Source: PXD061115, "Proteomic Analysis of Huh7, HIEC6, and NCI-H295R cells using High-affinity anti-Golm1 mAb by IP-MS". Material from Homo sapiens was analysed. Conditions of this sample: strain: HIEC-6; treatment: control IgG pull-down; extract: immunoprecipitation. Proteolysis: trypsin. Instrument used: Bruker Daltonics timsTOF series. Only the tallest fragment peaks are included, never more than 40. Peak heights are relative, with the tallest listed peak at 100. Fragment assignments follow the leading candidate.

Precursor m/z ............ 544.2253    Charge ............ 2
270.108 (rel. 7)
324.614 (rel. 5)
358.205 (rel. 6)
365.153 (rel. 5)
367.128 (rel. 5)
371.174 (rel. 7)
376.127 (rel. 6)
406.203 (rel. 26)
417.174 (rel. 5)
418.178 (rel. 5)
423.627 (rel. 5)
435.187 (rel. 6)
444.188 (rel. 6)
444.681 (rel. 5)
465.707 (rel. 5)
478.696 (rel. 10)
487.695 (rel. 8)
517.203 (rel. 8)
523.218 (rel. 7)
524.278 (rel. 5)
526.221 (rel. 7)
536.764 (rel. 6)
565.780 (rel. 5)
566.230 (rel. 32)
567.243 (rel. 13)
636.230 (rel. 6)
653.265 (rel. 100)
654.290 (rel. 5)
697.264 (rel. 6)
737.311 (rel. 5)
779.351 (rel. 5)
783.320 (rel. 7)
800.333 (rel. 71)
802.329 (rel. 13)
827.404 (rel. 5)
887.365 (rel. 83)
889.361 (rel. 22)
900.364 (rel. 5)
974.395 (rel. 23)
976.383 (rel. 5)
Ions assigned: [(406.20, "y4+"), (566.23, "y5+ +C[Carbamidomethyl]"), (653.27, "y6+ +S"), (800.33, "y7+ +F"), (887.37, "y8+ +S"), (444.19, "y8++"), (974.40, "y9+ +S"), (435.19, "b4+"), (478.70, "y9-H2O++"), (270.11, "b3-H2O+"), (417.17, "b4-H2O+")]
Matches:
1. [Acetyl]-ASSFSC[Carbamidomethyl]GSSR (prob. 0.85)
2. anything else (prob. 0.15)
Molecular formula: C42H66N14O18S
Explained intensity: 65%
Observed mass: 1086.436 Da
Order taken from the database: G7-R10